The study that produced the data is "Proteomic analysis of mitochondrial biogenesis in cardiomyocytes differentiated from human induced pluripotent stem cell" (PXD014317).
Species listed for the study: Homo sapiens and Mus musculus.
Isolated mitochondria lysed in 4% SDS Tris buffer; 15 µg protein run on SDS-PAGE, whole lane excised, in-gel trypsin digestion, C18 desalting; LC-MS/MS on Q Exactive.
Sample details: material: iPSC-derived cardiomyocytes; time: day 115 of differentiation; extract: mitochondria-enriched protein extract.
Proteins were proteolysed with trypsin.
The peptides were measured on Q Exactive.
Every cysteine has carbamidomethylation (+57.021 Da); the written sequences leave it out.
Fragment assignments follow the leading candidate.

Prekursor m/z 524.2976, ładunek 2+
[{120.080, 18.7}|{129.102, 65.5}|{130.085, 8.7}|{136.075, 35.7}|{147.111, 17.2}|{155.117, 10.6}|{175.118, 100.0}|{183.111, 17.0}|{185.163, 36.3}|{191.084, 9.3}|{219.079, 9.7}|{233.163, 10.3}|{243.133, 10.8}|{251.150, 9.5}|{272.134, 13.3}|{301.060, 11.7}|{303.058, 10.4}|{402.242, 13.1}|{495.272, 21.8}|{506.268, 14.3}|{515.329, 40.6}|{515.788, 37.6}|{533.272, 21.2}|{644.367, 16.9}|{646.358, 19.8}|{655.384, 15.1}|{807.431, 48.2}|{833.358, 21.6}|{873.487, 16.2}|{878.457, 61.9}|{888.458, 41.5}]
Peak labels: 120.080 (imm(F)); 175.118 (y1); 272.134 (y2-NH3); 402.242 (y3); 515.329 (y4); 515.788 (parent-NH3²⁺); 533.272 (b4); 644.367 (y5); 646.358 (b5); 873.487 (b7)
Peptide: KFQEIINR
Chance of being right: 98%
Lower-ranked matches: none
Mods: none
Matched intensity: 38%
Measured neutral mass: 1046.581 Da
Stretches of unproven order: K1-Q3, I6-N7